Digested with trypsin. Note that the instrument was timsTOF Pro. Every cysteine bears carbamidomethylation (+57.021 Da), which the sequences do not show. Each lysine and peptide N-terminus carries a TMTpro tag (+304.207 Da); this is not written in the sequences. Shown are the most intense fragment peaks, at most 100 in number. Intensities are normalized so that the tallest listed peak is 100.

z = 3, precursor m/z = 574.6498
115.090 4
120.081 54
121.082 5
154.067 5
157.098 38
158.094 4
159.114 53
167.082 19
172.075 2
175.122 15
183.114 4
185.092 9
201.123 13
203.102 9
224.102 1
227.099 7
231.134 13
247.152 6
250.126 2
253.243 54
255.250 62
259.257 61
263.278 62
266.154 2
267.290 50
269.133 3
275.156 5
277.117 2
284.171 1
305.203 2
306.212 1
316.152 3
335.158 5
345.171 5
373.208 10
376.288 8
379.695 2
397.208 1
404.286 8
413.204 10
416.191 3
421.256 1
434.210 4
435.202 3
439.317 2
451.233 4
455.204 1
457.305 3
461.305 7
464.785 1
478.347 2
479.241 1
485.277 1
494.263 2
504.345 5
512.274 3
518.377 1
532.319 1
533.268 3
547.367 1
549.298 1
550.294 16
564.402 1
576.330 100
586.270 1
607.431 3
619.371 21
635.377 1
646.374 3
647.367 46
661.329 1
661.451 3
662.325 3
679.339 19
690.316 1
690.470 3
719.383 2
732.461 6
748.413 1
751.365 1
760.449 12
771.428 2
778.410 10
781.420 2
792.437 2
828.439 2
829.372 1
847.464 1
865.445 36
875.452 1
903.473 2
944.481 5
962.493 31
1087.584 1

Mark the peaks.
576.33 b_3; 120.08 immonium F; 647.37 b_4; 865.45 y_7; 962.49 y_8; 619.37 a_4; 679.34 y_5; 550.29 y_4; 175.12 y_1; 760.45 b_5; 413.20 int. PSVE; 778.41 y_6; 376.29 a_1; 404.29 b_1; 461.31 b_2; 732.46 a_5; 944.48 y_8-H2O; 434.21 y_3-NH3; 451.23 y_3; 158.09 y_1-NH3; 662.33 y_5-NH3; 512.27 int. PSVEV; 316.15 int. SVE; 533.27 y_4-NH3; 661.33 y_5-H2O; 397.21 int. DAIP

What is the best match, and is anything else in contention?
VGDAIPSVEVFER
Probability: 0.99